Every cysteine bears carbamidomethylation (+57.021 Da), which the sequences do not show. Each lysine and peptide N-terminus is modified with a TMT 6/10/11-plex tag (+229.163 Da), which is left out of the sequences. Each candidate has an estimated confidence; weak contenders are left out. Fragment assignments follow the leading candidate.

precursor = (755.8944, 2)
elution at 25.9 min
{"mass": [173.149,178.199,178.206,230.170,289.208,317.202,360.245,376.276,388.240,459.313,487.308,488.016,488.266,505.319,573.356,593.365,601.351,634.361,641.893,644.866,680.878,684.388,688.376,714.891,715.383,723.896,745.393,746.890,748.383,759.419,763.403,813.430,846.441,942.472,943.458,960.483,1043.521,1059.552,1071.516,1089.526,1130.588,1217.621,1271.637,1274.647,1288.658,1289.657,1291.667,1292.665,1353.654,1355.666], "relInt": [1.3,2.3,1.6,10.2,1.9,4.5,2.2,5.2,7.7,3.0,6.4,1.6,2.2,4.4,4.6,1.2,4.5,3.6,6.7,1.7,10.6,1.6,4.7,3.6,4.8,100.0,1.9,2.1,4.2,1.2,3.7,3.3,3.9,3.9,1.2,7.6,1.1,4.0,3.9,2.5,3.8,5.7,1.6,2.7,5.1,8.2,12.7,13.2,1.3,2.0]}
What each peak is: 723.896 is p-CH4SO++, 230.170 is cleaved tag, 388.240 is b2, 960.483 is y6-CH4SO, 487.308 is b3, 376.276 is y1, 573.356 is a4, 601.351 is b4, 317.202 is b1, 505.319 is y2, 748.383 is b5, 1059.552 is y7-CH4SO, 1071.516 is b8-CH4SO, 942.472 is b7-CH4SO, 846.441 is y5-CH4SO, 1130.588 is y8-CH4SO, 763.403 is y4, 634.361 is y3, 813.430 is b6-CH4SO, 459.313 is a3, 360.245 is a2, 746.890 is p-H2O++, 745.393 is y4-H2O, 289.208 is a1, 684.388 is b5-CH4SO
Peptide: SAVNM[+15.9949]EEEK
Match probability: 0.99
Other candidates: none in contention
Chemical formula: C57[13C]8H109N13[15N]2O23S
Monoisotopic mass: 1509.7751 Da
Precursor mass error: -0.5 ppm
Share of listed intensity explained: 67%
Bonds covered: 8 of 8
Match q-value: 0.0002
Source protein: Alpha-mannosidase 2 (Man2a1, P27046)
Species: Mus musculus
Neutral mass: 1509.774 Da

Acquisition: The sample material stems from Mus musculus. Protein digestion was performed with trypsin. The peptide ions were fragmented by HCD; the mass spectrometer was Orbitrap Fusion Lumos.